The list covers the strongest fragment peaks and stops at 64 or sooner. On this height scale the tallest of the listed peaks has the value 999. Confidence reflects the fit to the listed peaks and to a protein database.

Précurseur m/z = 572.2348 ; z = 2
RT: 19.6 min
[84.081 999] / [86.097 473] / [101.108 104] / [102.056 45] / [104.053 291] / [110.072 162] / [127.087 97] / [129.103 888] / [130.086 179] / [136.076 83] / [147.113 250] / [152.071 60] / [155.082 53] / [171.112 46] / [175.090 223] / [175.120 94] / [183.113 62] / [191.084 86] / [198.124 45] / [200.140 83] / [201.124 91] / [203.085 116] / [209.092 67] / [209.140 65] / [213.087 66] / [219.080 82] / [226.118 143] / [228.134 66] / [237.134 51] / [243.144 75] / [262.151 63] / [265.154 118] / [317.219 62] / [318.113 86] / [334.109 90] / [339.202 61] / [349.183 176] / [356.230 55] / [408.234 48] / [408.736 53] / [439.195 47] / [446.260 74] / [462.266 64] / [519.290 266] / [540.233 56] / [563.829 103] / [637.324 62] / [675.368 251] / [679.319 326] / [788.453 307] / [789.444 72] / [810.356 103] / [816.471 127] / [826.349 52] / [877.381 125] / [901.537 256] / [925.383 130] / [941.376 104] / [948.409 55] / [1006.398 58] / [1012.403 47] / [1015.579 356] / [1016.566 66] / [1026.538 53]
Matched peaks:
imm L/I	86.097
imm M	104.053
b2-CH4SO	155.082
y1	175.120
a2	191.084
b2	219.080
y2	262.151
internal ADM	318.113
b3	334.109
y3	349.183
y4	462.266
y5	519.290
parent-CH4SO^2	540.233
y6	679.319
y7	810.356
y8	925.383
Potential peptides: {"M[+15.9949]ADMC[+57.0215]GLSSR": "toss-up", "MADM[+15.9949]C[+57.0215]GLSSR": "toss-up"}
Too few site-determining ions to place the modification firmly.
Protein match: Maltose-6'-phosphate glucosidase MalH (malH, B0MHY0)
Residues: 204-213
Taxon: Anaerostipes caccae
Precursor neutral mass: 1142.455 Da

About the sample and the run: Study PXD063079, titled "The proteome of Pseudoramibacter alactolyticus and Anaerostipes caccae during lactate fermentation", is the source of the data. Species in the dataset: Anaerostipes caccae and Pseudoramibacter alactolyticus. Sample details: material: cells; time: mid-exponential phase. The proteins had been digested by trypsin. Instrument: Q Exactive (fragmentation by HCD).